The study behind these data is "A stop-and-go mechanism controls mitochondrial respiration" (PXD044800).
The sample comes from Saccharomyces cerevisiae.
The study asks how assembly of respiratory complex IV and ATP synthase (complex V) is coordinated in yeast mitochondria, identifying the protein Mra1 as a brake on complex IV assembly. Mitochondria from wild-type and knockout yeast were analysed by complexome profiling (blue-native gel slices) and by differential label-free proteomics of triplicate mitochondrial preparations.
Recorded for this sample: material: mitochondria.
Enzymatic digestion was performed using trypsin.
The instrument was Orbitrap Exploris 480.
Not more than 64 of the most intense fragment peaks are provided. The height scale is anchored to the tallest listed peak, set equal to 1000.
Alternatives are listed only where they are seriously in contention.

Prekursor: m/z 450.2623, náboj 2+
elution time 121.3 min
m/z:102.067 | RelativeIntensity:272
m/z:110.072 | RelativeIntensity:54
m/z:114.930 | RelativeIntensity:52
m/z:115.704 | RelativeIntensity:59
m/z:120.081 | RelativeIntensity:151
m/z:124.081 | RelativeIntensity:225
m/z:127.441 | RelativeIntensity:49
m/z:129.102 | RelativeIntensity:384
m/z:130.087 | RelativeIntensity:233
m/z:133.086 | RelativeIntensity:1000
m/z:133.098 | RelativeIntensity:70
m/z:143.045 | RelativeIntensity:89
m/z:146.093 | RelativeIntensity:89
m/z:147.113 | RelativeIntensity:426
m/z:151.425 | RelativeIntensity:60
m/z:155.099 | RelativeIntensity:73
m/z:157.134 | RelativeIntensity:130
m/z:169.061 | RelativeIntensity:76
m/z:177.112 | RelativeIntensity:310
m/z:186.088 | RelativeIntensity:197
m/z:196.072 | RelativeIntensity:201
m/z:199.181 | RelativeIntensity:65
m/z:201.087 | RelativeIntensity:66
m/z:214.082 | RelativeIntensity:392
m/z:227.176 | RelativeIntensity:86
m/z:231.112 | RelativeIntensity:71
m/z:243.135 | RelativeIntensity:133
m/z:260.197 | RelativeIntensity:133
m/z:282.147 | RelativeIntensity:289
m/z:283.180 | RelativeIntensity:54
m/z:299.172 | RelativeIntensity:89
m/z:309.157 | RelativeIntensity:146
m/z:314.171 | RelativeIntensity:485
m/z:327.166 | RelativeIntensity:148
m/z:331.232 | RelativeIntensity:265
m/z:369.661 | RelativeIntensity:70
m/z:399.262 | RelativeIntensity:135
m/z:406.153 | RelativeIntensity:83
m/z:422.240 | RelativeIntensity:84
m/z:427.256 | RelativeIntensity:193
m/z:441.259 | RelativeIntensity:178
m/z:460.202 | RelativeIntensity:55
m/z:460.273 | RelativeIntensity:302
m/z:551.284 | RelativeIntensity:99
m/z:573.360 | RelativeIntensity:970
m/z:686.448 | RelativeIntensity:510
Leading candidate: (+27.99)-NALLEAIK (moderate, 80%)
Measured neutral mass: 898.510 Da
Peak identities: {"y1": 147.113, "y2": 260.197, "y3": 331.232, "y4": 460.273, "y5": 573.360, "y6": 686.448, "b1": 143.045, "b2": 214.082, "b3": 327.166, "y1-H2O": 129.102, "y1-NH3": 130.087, "b2-H2O": 196.072, "b3-H2O": 309.157, "b4-H2O": 422.240, "b5-H2O": 551.284, "a2": 186.088, "a3": 299.172, "precursor-H2O(2+)": 441.259, "int LL-CO": 199.181, "int EA": 201.087, "int LL": 227.176, "int LE": 243.135, "int LEA": 314.171, "int ALLE": 427.256}